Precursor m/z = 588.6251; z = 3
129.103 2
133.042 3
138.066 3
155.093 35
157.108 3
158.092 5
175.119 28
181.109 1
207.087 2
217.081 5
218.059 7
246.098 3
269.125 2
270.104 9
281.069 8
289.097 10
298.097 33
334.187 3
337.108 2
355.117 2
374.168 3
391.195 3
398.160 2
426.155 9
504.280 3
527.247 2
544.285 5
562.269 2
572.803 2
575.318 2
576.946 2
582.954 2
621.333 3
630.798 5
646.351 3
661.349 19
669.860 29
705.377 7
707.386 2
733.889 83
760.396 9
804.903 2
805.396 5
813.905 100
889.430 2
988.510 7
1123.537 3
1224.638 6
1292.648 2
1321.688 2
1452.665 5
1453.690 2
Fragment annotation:
175.119,y1
391.195,y3
504.280,y4
575.318,y5
646.351,y6
760.396,y7
889.430,y8
988.510,y9
572.803,y10^2+
621.333,y11^2+
669.860,y12^2+
705.377,y13^2+
733.889,y14^2+
813.905,y15^2+
298.097,b2
355.117,b3
426.155,b4
630.798,b12^2+
157.108,y1-H2O
158.092,y1-NH3
374.168,y3-NH3
1224.638,y11-NH3
1321.688,y12-NH3
661.349,y12-NH3^2+
804.903,y15-H2O^2+
805.396,y15-NH3^2+
337.108,b3-H2O
270.104,a2
398.160,a4
582.954,prec-NH3^3+
217.081,SE internal
218.059,C(+57.02)G internal
289.097,C(+57.02)GA internal
133.042,imm C(cam)
Top candidate: HC(+57.02)GAPPRVENAALSER (very strong, 99%)
Elemental formula: C72H118N26O24S | Calculated mass: 1762.8533 Da | Error: +0.1 ppm | Intensity explained: 83% | Cleavages seen: 14 of 15 | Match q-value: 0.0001 | From protein: Sushi domain-containing protein (DPMN_150157, A0A9D4FFV8) | Location: 258-273 | Protein's organism: Dreissena polymorpha | Measured neutral mass: 1762.853 Da | Order taken from the database: S14-E15

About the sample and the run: Sample source (organism): Dreissena polymorpha. Protease for the digest: trypsin. Spectrometer: Q Exactive HF.